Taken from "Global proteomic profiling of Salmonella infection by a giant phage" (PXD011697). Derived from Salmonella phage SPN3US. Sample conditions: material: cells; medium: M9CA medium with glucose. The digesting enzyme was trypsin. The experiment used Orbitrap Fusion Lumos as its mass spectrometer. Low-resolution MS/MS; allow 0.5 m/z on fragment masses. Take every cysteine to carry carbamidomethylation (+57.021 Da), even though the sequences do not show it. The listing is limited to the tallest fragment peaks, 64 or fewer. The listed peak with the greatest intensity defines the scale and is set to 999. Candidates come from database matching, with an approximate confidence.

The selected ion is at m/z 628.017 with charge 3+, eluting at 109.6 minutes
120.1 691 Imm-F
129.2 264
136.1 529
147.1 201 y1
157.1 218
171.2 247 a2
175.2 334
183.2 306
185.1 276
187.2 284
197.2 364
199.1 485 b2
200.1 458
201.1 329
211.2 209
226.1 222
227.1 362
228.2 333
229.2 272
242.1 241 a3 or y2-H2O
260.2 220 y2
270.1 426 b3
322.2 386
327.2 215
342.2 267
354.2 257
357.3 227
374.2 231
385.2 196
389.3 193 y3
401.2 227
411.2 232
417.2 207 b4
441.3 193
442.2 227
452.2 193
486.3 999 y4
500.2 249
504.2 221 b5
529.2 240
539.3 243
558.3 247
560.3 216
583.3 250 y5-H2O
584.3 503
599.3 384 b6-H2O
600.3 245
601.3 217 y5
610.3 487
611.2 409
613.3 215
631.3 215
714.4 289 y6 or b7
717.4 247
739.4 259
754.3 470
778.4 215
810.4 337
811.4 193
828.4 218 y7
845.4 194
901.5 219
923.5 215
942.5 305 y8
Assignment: (+26.02)-TAAFSLPLLNNLDPELK 90%
Calculated monoisotopic mass: 1881.0248 Da | Share of listed intensity explained: 30% | Cleavages seen: 11 of 16 | Precursor neutral mass: 1881.029 Da | Residues whose order the peaks leave open: T1-A2, L6-L9, N11-L12